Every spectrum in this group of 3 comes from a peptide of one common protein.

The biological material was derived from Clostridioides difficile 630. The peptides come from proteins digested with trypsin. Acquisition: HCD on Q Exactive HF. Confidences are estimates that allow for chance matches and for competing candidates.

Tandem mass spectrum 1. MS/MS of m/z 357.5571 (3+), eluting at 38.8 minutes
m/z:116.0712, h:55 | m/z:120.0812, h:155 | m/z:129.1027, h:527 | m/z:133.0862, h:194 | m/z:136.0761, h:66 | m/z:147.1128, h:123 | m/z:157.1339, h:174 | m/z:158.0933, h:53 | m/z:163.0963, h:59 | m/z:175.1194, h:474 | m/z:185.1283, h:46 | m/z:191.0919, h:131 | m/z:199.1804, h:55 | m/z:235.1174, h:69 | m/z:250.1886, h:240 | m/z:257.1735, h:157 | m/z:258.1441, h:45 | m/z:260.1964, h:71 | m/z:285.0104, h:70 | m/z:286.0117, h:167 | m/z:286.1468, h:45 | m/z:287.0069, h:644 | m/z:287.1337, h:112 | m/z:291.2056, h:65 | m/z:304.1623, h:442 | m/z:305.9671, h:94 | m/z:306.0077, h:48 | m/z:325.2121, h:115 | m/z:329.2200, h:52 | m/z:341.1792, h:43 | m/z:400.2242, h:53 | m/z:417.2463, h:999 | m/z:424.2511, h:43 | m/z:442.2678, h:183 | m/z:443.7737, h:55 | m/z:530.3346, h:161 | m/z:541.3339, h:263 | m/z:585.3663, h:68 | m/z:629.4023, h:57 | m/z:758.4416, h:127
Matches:
* ALKEVLIER - near certain
What each peak is:
m/z:116.0712, h:55, ann:none | m/z:120.0812, h:155, ann:none | m/z:129.1027, h:527, ann:none | m/z:133.0862, h:194, ann:none | m/z:136.0761, h:66, ann:none | m/z:147.1128, h:123, ann:none | m/z:157.1339, h:174, ann:a2+ | m/z:158.0933, h:53, ann:y1-NH3+ | m/z:163.0963, h:59, ann:none | m/z:175.1194, h:474, ann:y1+ | m/z:185.1283, h:46, ann:b2+ | m/z:191.0919, h:131, ann:none | m/z:199.1804, h:55, ann:none | m/z:235.1174, h:69, ann:none | m/z:250.1886, h:240, ann:none | m/z:257.1735, h:157, ann:none | m/z:258.1441, h:45, ann:int(KE) | m/z:260.1964, h:71, ann:none | m/z:285.0104, h:70, ann:none | m/z:286.0117, h:167, ann:none | m/z:286.1468, h:45, ann:y2-H2O+ | m/z:287.0069, h:644, ann:none | m/z:287.1337, h:112, ann:y2-NH3+ | m/z:291.2056, h:65, ann:none | m/z:304.1623, h:442, ann:y2+ | m/z:305.9671, h:94, ann:none | m/z:306.0077, h:48, ann:none | m/z:325.2121, h:115, ann:none | m/z:329.2200, h:52, ann:none | m/z:341.1792, h:43, ann:none | m/z:400.2242, h:53, ann:y3-NH3+ | m/z:417.2463, h:999, ann:y3+ | m/z:424.2511, h:43, ann:b4-H2O+ | m/z:442.2678, h:183, ann:b4+ | m/z:443.7737, h:55, ann:y7++ | m/z:530.3346, h:161, ann:y4+ | m/z:541.3339, h:263, ann:b5+ | m/z:585.3663, h:68, ann:none | m/z:629.4023, h:57, ann:y5+ | m/z:758.4416, h:127, ann:y6+

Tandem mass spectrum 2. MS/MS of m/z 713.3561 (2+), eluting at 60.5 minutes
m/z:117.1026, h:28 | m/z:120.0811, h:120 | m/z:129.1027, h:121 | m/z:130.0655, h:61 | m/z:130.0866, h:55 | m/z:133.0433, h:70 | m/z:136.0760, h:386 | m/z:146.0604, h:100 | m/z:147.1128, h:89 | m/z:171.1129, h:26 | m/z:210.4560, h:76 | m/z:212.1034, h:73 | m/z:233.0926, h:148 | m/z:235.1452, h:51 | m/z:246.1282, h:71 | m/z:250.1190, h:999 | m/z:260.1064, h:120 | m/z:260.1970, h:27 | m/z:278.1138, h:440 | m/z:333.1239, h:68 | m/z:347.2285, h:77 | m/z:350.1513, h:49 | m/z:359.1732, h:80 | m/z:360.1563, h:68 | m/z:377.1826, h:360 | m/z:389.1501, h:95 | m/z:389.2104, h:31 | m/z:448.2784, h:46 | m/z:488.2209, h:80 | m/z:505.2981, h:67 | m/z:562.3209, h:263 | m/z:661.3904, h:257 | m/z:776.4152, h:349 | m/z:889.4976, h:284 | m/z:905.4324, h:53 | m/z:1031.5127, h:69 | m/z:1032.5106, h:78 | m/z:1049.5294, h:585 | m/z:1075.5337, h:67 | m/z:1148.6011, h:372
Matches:
* NYVC(+57.02)IDVGGTSIK - near certain
What each peak is:
m/z:117.1026, h:28, ann:none | m/z:120.0811, h:120, ann:none | m/z:129.1027, h:121, ann:y1-H2O+ | m/z:130.0655, h:61, ann:none | m/z:130.0866, h:55, ann:y1-NH3+ | m/z:133.0433, h:70, ann:Imm-C(cam) | m/z:136.0760, h:386, ann:Imm-Y | m/z:146.0604, h:100, ann:none | m/z:147.1128, h:89, ann:y1+ | m/z:171.1129, h:26, ann:none | m/z:210.4560, h:76, ann:none | m/z:212.1034, h:73, ann:none | m/z:233.0926, h:148, ann:none | m/z:235.1452, h:51, ann:none | m/z:246.1282, h:71, ann:none | m/z:250.1190, h:999, ann:a2+ | m/z:260.1064, h:120, ann:b2-H2O+ | m/z:260.1970, h:27, ann:y2+ | m/z:278.1138, h:440, ann:b2+ | m/z:333.1239, h:68, ann:none | m/z:347.2285, h:77, ann:y3+ | m/z:350.1513, h:49, ann:none | m/z:359.1732, h:80, ann:b3-H2O+ | m/z:360.1563, h:68, ann:b3-NH3+ | m/z:377.1826, h:360, ann:b3+ | m/z:389.1501, h:95, ann:int(C(+57.02)ID) | m/z:389.2104, h:31, ann:none | m/z:448.2784, h:46, ann:y4+ | m/z:488.2209, h:80, ann:int(VC(+57.02)ID) | m/z:505.2981, h:67, ann:y5+ | m/z:562.3209, h:263, ann:y6+ | m/z:661.3904, h:257, ann:y7+ | m/z:776.4152, h:349, ann:y8+ | m/z:889.4976, h:284, ann:y9+ | m/z:905.4324, h:53, ann:none | m/z:1031.5127, h:69, ann:y10-H2O+ | m/z:1032.5106, h:78, ann:y10-NH3+ | m/z:1049.5294, h:585, ann:y10+ | m/z:1075.5337, h:67, ann:none | m/z:1148.6011, h:372, ann:y11+

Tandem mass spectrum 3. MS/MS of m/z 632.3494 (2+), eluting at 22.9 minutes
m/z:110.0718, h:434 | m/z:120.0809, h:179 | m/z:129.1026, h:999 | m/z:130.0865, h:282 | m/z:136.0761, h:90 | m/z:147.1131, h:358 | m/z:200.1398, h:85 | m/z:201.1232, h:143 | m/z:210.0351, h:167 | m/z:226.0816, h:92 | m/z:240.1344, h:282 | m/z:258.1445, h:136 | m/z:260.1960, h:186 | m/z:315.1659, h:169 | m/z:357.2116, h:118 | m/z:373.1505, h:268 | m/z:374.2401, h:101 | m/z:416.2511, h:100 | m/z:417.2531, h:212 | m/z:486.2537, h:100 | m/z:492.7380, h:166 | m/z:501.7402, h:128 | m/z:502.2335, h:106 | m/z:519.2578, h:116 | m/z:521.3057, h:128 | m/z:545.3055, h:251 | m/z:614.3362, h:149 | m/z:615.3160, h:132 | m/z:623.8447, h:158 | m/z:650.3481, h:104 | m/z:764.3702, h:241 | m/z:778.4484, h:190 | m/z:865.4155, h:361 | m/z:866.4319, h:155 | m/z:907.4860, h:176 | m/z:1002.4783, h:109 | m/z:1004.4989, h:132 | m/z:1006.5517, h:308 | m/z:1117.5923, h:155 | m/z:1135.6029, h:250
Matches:
* KEVEKEFNIK - near certain
What each peak is:
m/z:110.0718, h:434, ann:none | m/z:120.0809, h:179, ann:Imm-F | m/z:129.1026, h:999, ann:y1-H2O+ | m/z:130.0865, h:282, ann:y1-NH3+ | m/z:136.0761, h:90, ann:none | m/z:147.1131, h:358, ann:y1+ | m/z:200.1398, h:85, ann:none | m/z:201.1232, h:143, ann:none | m/z:210.0351, h:167, ann:none | m/z:226.0816, h:92, ann:none | m/z:240.1344, h:282, ann:b2-H2O+ | m/z:258.1445, h:136, ann:b2+ | m/z:260.1960, h:186, ann:y2+ | m/z:315.1659, h:169, ann:none | m/z:357.2116, h:118, ann:b3+ | m/z:373.1505, h:268, ann:none | m/z:374.2401, h:101, ann:y3+ | m/z:416.2511, h:100, ann:none | m/z:417.2531, h:212, ann:none | m/z:486.2537, h:100, ann:b4+ | m/z:492.7380, h:166, ann:none | m/z:501.7402, h:128, ann:none | m/z:502.2335, h:106, ann:none | m/z:519.2578, h:116, ann:int(KEFN) | m/z:521.3057, h:128, ann:y4+ | m/z:545.3055, h:251, ann:none | m/z:614.3362, h:149, ann:none | m/z:615.3160, h:132, ann:none | m/z:623.8447, h:158, ann:none | m/z:650.3481, h:104, ann:y5+ | m/z:764.3702, h:241, ann:none | m/z:778.4484, h:190, ann:y6+ | m/z:865.4155, h:361, ann:none | m/z:866.4319, h:155, ann:none | m/z:907.4860, h:176, ann:y7+ | m/z:1002.4783, h:109, ann:none | m/z:1004.4989, h:132, ann:b8+ | m/z:1006.5517, h:308, ann:y8+ | m/z:1117.5923, h:155, ann:b9+ | m/z:1135.6029, h:250, ann:y9+

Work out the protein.
Glucokinase, ROK family (CD630_22360, Q185B0).

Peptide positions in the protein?
NYVCIDVGGTSIK (3-15), KEVEKEFNIK (96-105), ALKEVLIER (258-266).

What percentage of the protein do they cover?
A total of 32 of 295 residues (11%).